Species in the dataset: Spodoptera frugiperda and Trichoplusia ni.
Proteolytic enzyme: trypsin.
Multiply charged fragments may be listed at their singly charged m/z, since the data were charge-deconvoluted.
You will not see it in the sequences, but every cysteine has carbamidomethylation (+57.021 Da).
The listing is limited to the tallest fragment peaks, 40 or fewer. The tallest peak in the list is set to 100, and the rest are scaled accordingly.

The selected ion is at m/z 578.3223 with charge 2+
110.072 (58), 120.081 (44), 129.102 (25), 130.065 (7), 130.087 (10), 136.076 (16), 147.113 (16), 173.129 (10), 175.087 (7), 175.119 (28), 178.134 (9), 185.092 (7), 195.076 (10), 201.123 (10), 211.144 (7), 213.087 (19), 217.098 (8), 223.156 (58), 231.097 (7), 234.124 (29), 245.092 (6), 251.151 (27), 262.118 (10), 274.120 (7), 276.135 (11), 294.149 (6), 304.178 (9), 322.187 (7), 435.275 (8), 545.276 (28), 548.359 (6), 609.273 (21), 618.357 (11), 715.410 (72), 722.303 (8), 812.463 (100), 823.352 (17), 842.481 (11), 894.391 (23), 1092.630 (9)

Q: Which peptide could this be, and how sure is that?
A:
- ETLPPAATLSR (99%)

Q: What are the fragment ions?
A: 175.119 [y1+], 213.087 [b2-H2O+], 231.097 [b2+], 618.357 [y6+], 715.410 [y7+], 812.463 [y8+]

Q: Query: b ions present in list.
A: b2.

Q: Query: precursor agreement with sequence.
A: Expected m/z 578.3220; deviation +0.4 ppm.

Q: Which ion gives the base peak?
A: The annotation at m/z 812.463 is y8+, which stands for the last 8 residues (PPAATLSR), charge 1+.

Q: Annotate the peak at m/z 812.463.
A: m/z 812.463 is assigned as y8+, that is, the last 8 residues (PPAATLSR), charge 1+.